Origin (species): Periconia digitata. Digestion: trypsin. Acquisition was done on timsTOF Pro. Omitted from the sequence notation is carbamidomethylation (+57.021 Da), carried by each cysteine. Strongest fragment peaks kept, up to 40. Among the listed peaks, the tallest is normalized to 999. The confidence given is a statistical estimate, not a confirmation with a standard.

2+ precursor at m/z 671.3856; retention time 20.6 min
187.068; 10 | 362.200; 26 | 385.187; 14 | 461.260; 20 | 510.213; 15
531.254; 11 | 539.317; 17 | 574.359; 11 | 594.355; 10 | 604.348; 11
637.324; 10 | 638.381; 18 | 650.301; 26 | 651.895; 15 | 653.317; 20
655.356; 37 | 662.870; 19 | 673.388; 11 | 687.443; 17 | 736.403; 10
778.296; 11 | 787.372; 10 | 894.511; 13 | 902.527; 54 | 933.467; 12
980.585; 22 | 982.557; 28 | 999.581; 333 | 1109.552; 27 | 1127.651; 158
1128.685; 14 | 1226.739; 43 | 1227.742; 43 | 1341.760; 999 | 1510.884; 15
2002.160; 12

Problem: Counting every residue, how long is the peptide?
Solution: The peptide is 12 residues long.

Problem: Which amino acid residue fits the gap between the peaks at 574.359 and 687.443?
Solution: Between the peaks lies a gap of 113.084, matching leucine or isoleucine (L/I), for which the residue mass is 113.084.

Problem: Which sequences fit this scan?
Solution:
- DVKPTNILVNTK: high

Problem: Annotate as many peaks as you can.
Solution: 362.20 = y3; 574.36 = y5; 687.44 = y6; 902.53 = y8; 999.58 = y9; 1226.74 = y11; 980.59 = b9; 982.56 = y9-NH3; 637.32 = b6-H2O; 662.87 = p-NH3^2; 539.32 = internal PTNIL; 638.38 = internal PTNILV; 1227.74 = y11 iso1

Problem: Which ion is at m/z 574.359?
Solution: The peak at m/z 574.359 is y5: the last 5 residues (LVNTK), charge 1+.

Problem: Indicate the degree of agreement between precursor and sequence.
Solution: The theoretical value, m/z 671.3905, yields a relative error of -7.2 ppm.

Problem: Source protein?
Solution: mitogen-activated protein kinase kinase (PDIGIT_LOCUS9577, A0A9W4UI90), residues 418 to 429.